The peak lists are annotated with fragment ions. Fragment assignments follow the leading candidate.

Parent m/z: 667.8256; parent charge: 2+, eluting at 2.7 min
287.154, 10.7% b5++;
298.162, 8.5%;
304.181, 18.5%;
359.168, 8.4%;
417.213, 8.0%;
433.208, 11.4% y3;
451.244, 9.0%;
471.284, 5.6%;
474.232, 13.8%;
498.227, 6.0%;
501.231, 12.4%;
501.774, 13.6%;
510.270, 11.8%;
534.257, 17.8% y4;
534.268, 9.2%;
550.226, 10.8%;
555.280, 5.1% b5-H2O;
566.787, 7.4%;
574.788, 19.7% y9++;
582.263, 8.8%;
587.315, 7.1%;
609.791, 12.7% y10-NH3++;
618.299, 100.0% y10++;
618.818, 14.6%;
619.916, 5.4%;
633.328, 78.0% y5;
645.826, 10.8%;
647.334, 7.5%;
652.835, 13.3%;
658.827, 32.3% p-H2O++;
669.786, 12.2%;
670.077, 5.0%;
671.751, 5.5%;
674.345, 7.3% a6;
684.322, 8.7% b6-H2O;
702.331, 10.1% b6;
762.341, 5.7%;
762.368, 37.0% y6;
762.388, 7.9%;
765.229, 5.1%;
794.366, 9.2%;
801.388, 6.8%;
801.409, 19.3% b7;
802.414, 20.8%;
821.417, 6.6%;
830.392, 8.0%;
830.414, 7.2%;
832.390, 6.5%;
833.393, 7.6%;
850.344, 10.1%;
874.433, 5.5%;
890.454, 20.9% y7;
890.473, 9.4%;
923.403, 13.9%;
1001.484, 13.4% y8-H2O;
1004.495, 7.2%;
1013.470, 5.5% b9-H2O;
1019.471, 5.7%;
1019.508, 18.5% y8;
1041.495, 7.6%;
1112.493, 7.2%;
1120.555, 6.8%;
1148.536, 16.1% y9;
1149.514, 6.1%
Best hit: VSEEKEVTEER (very strong, 99%)
Mods: none
Elemental formula: C54H91N15O24
Mass error: +0.4 ppm
Bond coverage: 8 of 10
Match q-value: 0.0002
Neutral mass: 1333.637 Da

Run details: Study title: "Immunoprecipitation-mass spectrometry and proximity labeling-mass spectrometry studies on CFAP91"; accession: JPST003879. The sample was sourced from Mus musculus. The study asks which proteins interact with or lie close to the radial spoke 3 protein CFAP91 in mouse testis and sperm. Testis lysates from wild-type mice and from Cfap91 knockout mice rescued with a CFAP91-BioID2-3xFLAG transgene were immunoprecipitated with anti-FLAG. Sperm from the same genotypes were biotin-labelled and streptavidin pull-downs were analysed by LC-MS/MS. Sample details: method: nanoLC-MS/MS, timsTOF Pro. The enzyme used for digestion was trypsin.